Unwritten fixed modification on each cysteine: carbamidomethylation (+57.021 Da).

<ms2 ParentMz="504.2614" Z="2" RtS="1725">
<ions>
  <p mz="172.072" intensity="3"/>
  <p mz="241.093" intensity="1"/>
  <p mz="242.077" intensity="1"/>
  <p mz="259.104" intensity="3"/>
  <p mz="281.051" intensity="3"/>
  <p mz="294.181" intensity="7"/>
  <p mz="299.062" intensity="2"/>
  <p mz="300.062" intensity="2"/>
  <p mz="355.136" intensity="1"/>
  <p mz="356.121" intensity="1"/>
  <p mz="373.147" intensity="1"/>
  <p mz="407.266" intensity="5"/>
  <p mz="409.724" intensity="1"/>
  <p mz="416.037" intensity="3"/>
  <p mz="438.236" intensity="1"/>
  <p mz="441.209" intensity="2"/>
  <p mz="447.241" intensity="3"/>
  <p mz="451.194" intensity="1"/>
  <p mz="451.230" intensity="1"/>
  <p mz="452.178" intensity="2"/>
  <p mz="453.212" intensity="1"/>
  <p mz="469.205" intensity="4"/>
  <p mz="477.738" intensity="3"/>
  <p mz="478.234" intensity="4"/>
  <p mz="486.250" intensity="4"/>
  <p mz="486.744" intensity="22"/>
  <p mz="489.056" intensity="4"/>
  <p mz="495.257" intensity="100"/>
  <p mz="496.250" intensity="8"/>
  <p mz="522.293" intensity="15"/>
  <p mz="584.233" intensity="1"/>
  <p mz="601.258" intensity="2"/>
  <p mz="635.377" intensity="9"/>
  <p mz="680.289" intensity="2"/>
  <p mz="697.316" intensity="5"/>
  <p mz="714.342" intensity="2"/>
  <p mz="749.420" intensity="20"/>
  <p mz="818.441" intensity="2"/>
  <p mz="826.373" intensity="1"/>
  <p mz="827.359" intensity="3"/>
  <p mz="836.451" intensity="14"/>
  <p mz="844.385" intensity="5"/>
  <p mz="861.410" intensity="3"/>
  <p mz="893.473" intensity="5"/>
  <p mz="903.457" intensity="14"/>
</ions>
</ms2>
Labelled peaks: 495.257 prec-H2O++ | 749.420 y6 | 522.293 y4 | 836.451 y7 | 635.377 y5 | 294.181 y2 | 407.266 y3 | 893.473 y8 | 844.385 b8-NH3 | 697.316 b7-NH3 | 469.205 b5-NH3 | 172.072 b2 | 447.241 y8++ | 861.410 b8 | 259.104 b3 | 601.258 b6 | 714.342 b7 | 818.441 y7-H2O | 241.093 b3-H2O | 355.136 b4-H2O | 584.233 b6-NH3 | 409.724 y7-H2O++ | 373.147 b4 | 356.121 b4-NH3 | 242.077 b3-NH3 | 438.236 y8-H2O++
Possible identities: {"NGSNLDLFK": "99%"}
Modified residues: none
Formula: C44H70N12O15
Calculated mass: 1006.5084 Da
Explained intensity: 73%
Organism: Staphylococcus aureus
Precursor neutral mass: 1006.508 Da
Order taken from the database: none

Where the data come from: Derived from Staphylococcus aureus. Experimental condition: strain: USA300 JE2; material: cells; medium: tryptic soy agar with 100 mM MgCl2; time: 24 h growth; extract: streptavidin enrichment of probe-labelled proteins. The digesting enzyme was trypsin. Data were collected with CID fragmentation on LTQ Orbitrap.